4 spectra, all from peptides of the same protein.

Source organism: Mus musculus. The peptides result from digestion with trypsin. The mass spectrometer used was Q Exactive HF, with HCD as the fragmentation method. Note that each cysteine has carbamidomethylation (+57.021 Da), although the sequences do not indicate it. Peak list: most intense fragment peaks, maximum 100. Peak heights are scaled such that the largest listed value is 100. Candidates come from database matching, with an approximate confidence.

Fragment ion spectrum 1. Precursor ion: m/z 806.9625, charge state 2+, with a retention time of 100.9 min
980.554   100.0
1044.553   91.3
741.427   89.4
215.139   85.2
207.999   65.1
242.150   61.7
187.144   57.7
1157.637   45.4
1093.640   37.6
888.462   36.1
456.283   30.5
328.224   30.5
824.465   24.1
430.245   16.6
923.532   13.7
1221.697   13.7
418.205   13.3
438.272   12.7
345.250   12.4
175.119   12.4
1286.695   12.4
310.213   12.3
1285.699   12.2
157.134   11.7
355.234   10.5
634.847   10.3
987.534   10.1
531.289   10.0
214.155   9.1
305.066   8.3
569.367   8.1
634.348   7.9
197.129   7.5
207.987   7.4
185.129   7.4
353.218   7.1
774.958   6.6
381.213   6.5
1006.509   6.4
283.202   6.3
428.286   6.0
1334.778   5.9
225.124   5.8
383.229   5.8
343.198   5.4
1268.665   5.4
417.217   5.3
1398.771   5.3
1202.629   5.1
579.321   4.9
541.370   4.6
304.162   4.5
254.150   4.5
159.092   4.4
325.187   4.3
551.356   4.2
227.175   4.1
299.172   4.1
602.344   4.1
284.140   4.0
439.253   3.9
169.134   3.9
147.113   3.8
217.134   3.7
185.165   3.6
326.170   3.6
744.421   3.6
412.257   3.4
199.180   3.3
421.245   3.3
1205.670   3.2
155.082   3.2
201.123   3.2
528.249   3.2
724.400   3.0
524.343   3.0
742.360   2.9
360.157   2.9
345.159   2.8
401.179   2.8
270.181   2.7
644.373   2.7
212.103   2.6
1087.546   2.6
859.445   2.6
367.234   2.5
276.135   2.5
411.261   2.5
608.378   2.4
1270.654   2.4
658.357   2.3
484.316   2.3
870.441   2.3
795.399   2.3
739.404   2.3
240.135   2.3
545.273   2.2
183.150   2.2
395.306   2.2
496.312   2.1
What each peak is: 175.119 -> y1, 187.144 -> a2, 197.129 -> b2-H2O, 199.180 -> internal-LL-CO, 214.155 -> internal-LQ-CO, 215.139 -> b2, 227.175 -> internal-LL, 242.150 -> internal-LQ, 270.181 -> internal-IGV, 299.172 -> internal-QIG, 304.162 -> y2, 310.213 -> b3-H2O, 328.224 -> b3, 355.234 -> internal-LLQ, 401.179 -> y3-NH3, 412.257 -> internal-LQIG, 417.217 -> internal-IGVM[Oxidation], 418.205 -> y3, 428.286 -> a4, 438.272 -> b4-H2O, 439.253 -> b4-NH3, 456.283 -> b4, 531.289 -> y4, 541.370 -> a5, 551.356 -> b5-H2O, 569.367 -> b5, 579.321 -> y10++, 608.378 -> b6-H2O, 634.348 -> y11-H2O++, 634.847 -> y11-H2O++ iso1, 644.373 -> y5, 724.400 -> y6-NH3, 741.427 -> y6, 774.958 -> prec-CH4SO++, 824.465 -> y7-CH4SO, 888.462 -> y7, 923.532 -> y8-CH4SO, 980.554 -> y9-CH4SO, 987.534 -> y8, 1044.553 -> y9, 1093.640 -> y10-CH4SO, 1157.637 -> y10, 1221.697 -> y11-CH4SO, 1268.665 -> y11-NH3, 1285.699 -> y11, 1286.695 -> y11 iso1, 1334.778 -> y12-CH4SO, 1398.771 -> y12
Sequences that fit:
#1 TLLQIGVM[Oxidation]PLLNER: very strong, 99%

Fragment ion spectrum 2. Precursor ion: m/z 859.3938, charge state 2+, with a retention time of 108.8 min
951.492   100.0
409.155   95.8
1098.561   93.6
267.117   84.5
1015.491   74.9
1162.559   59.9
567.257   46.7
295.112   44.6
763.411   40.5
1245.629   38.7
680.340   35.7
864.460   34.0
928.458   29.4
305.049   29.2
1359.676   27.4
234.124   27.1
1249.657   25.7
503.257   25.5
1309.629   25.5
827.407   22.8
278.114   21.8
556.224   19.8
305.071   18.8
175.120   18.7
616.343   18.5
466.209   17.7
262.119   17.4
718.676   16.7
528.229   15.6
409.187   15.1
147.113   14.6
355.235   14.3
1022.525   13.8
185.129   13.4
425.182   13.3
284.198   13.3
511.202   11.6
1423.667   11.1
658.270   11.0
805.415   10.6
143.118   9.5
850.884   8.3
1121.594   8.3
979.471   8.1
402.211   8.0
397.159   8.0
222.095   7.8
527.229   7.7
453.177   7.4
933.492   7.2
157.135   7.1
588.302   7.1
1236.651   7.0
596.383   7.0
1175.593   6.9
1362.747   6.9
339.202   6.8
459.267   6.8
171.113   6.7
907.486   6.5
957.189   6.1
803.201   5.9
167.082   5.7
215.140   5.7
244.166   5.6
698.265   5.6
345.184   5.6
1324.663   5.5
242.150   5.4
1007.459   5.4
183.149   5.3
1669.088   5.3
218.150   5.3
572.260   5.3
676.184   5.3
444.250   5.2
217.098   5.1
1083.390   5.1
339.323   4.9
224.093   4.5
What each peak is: 175.120 -> y1, 267.117 -> a2, 295.112 -> b2, 402.211 -> y4-CH4SO, 409.155 -> b3, 409.187 -> internal-NFF, 425.182 -> internal-YNF, 466.209 -> y4, 503.257 -> y5-CH4SO, 528.229 -> a4, 556.224 -> b4, 567.257 -> y5, 616.343 -> y6-CH4SO, 680.340 -> y6, 763.411 -> y7-CH4SO, 827.407 -> y7, 850.884 -> prec-NH3++, 864.460 -> y8-CH4SO, 928.458 -> y8, 951.492 -> y9-CH4SO, 1015.491 -> y9, 1098.561 -> y10-CH4SO, 1162.559 -> y10, 1245.629 -> y11-CH4SO, 1309.629 -> y11, 1359.676 -> y12-CH4SO, 1423.667 -> y12
Sequences that fit:
#1 MYNFFSTFITSGM[Oxidation]R: very strong, 99%

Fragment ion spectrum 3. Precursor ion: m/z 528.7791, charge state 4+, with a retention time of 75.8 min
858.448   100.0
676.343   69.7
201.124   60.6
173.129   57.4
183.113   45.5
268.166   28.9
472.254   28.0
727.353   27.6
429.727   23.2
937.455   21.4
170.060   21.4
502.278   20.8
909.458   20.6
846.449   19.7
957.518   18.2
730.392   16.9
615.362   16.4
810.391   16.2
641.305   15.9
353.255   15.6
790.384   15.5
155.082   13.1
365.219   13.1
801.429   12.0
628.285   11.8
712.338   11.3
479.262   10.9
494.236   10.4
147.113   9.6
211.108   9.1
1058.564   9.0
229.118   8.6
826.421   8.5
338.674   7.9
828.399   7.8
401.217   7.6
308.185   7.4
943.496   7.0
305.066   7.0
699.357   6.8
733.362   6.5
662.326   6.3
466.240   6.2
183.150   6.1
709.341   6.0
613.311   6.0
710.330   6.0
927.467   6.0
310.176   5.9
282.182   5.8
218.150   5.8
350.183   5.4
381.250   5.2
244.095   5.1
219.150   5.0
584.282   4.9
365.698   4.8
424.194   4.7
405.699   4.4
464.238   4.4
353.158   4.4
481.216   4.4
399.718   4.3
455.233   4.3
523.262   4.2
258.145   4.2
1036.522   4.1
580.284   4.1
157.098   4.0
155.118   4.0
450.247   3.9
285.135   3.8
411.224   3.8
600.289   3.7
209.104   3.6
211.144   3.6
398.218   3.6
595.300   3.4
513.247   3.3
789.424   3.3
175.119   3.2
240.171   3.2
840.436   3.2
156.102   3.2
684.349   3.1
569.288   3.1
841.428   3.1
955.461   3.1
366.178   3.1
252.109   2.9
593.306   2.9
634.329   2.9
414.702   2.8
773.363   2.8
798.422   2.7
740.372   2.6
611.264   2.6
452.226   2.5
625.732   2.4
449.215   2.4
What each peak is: 147.113 -> y1, 157.098 -> internal-VG, 183.113 -> y3++, 201.124 -> a2, 209.104 -> internal-HA, 211.108 -> b2-H2O, 218.150 -> y2, 229.118 -> b2, 244.095 -> internal-GAD, 252.109 -> internal-NH, 258.145 -> internal-TVG, 285.135 -> internal-HF, 308.185 -> y5++, 310.176 -> b3-H2O, 353.158 -> internal-TNH, 365.219 -> y3, 365.698 -> y6++, 366.178 -> internal-DLH, 398.218 -> internal-LHF, 401.217 -> y7++, 411.224 -> b4-H2O, 424.194 -> internal-TNHA, 429.727 -> y8++, 452.226 -> internal-VTNH, 479.262 -> y9++, 502.278 -> y4, 513.247 -> internal-DLHF, 569.288 -> b11-H2O++, 615.362 -> y5, 662.326 -> b6-H2O, 730.392 -> y6, 733.362 -> b7-H2O, 740.372 -> b15-H2O++, 790.384 -> b8-H2O, 801.429 -> y7, 840.436 -> y8-H2O, 841.428 -> y8-NH3, 858.448 -> y8, 927.467 -> a9, 937.455 -> b9-H2O, 955.461 -> b9, 957.518 -> y9, 1036.522 -> b10-H2O, 1058.564 -> y10
Sequences that fit:
#1 EVVTNHAGFVTVGADLHFAK: very strong, 99%

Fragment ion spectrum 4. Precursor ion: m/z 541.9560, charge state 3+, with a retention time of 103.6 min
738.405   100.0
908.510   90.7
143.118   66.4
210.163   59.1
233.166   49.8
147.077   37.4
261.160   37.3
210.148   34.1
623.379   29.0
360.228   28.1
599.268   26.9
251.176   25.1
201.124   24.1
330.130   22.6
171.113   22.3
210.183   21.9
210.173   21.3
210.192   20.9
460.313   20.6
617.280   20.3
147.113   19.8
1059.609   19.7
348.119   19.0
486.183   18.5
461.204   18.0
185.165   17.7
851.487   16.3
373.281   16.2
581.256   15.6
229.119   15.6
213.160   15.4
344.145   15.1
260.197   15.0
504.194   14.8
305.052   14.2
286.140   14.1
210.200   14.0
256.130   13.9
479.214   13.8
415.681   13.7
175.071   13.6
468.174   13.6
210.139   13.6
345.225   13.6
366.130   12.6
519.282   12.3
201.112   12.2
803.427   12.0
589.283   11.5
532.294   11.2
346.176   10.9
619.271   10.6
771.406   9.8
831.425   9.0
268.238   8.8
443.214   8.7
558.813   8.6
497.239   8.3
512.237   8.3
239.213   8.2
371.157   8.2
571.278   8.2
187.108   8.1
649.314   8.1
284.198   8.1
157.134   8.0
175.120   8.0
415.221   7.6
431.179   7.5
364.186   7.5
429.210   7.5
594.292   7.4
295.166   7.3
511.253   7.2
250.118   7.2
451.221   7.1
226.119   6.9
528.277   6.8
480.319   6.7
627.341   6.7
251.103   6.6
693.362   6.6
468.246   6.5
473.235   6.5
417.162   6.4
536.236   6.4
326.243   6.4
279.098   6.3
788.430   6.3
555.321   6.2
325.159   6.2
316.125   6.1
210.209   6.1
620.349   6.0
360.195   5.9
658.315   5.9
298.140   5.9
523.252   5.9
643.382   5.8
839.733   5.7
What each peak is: 147.077 -> a2, 147.113 -> y1, 175.071 -> b2, 256.130 -> b3-H2O, 260.197 -> y2, 286.140 -> internal-GID, 330.130 -> internal-VDD, 344.145 -> internal-DDL, 346.176 -> internal-YSL-H2O, 348.119 -> internal-DYS-H2O, 364.186 -> internal-YSL, 366.130 -> internal-DYS, 371.157 -> b4-H2O, 373.281 -> y3, 417.162 -> internal-SVDD, 443.214 -> internal-VDDL, 460.313 -> y4, 479.214 -> internal-IDYS, 486.183 -> b5-H2O, 504.194 -> b5, 589.283 -> a6, 599.268 -> b6-H2O, 617.280 -> b6, 623.379 -> y5, 738.405 -> y6, 851.487 -> y7, 908.510 -> y8
Sequences that fit:
#1 SSVDDLVGIDYSLLK: very strong, 99%

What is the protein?
Phospholipid transfer protein (Pltp, P55065).

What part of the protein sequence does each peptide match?
MYNFFSTFITSGMR (164-177), SSVDDLVGIDYSLLK (207-221), TLLQIGVMPLLNER (416-429), EVVTNHAGFVTVGADLHFAK (447-466).

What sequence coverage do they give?
63 of 493 residues; coverage 13%.